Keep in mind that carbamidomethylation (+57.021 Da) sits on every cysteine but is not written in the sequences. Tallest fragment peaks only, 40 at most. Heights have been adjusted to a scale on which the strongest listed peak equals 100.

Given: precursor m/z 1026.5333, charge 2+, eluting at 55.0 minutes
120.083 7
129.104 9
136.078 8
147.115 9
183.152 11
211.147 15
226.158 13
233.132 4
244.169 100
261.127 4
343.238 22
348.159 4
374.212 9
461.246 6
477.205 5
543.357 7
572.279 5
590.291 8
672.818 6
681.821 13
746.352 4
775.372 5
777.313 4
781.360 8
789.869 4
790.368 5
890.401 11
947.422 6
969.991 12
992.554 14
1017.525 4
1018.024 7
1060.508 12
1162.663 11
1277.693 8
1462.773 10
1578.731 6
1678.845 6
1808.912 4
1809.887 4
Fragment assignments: {"y1 +K": 147.12, "y2 +P": 244.17, "y3 +V": 343.24, "y5 +SI": 543.36, "y9": 992.55, "y11 +GI": 1162.66, "y12 +D": 1277.69, "y14 +GQ": 1462.77, "y16 +SE": 1678.85, "y18(2+) +PY": 969.99, "b2 +LP": 211.15, "b3 +Y": 374.21, "b4 +S": 461.25, "b5 +E": 590.29, "b7 +GQ": 775.37, "b8 +D": 890.40, "b9 +G": 947.42, "b10 +I": 1060.51, "y1-18": 129.10, "y2-18": 226.16, "b5-18": 572.28, "b15-18": 1578.73, "a2": 183.15, "parent-18(2+)": 1017.53, "parent-17(2+)": 1018.02, "internal PY-28": 233.13, "internal PY": 261.13, "internal PYS": 348.16, "internal PYSE": 477.21, "imm. F": 120.08, "imm. Y": 136.08}
Peptide call: LPYSEGQDGISNTFSIVPK
Match probability: 99%
Modifications: none
Theoretical neutral mass: 2051.0211 Da
Backbone bonds with an ion: 13 of 18
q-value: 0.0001
Neutral mass: 2051.052 Da
Order not fixed by the main ion series: G6-Q7, S11-F14, S15-I16

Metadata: Recorded for this sample: material: bacterial cells; medium: meat simulation medium; time: exponential growth phase. Enzymatic digestion was performed using trypsin. MS instrument: Q Exactive HF-X | fragmentation: HCD.